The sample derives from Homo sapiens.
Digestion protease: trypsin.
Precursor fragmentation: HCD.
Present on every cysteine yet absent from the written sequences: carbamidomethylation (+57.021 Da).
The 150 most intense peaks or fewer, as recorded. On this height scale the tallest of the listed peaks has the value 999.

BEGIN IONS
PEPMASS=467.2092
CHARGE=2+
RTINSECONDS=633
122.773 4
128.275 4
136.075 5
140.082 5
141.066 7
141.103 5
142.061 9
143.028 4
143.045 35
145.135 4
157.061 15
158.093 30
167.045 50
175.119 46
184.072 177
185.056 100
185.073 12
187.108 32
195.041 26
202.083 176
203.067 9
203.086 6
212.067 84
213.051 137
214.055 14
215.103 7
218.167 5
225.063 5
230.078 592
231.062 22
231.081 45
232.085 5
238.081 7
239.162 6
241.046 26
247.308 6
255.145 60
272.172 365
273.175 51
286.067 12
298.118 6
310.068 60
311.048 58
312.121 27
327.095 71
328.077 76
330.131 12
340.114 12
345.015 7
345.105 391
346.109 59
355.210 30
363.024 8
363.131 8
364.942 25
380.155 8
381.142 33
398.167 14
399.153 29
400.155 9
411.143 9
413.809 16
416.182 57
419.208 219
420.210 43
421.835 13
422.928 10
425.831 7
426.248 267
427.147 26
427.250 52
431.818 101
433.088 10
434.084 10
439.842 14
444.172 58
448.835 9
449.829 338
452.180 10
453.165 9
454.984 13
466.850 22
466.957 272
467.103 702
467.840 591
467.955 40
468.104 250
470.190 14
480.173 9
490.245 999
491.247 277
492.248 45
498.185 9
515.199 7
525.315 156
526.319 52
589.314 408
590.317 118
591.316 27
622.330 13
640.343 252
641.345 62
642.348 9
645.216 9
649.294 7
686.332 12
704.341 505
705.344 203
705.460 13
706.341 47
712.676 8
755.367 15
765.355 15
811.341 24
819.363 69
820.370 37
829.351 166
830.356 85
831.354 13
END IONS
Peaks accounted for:
y1	175.12
y2	272.17
y3	419.21
y4	490.25
y5	589.31
y6	704.34
y7	819.36
b2	230.08
b3	345.11
b4	444.17
y1-NH3	158.09
y2-NH3	255.15
y3-CH4SO	355.21
y4-CH4SO	426.25
y5-CH4SO	525.32
y6-CH4SO	640.34
y6-H2O	686.33
y7-CH4SO	755.37
b2-H2O	212.07
b2-NH3	213.05
b3-H2O	327.10
b3-NH3	328.08
b4-NH3	427.15
b5-NH3	498.19
b6-NH3	645.22
a2	202.08
internal DV-CO	187.11
internal DD-CO	203.07
internal DV	215.10
internal DD	231.06
internal DDV	330.13
a2 isotope	203.09
b2-NH3 isotope	214.06
b2 isotope	231.08
b2 2nd isotope	232.09
y2 isotope	273.18
b3 isotope	346.11
y3 isotope	420.21
y4-CH4SO isotope	427.25
y4 isotope	491.25
y4 2nd isotope	492.25
y5-CH4SO isotope	526.32
y5 isotope	590.32
y5 2nd isotope	591.32
y6-CH4SO isotope	641.35
y6-CH4SO 2nd isotope	642.35
y6 isotope	705.34
y7 isotope	820.37
Possible peptides:
  NDDVAM(+15.99)PR	0.99
Modified residues: oxidation on M6 | Error: +1.8 ppm | Backbone bonds with an ion: 7 of 7 | Protein: Pyridoxal phosphate phosphatase PHOSPHO2 (PHOSPHO2, Q8TCD6) | Neutral mass: 932.404 Da | Stretches of unproven order: none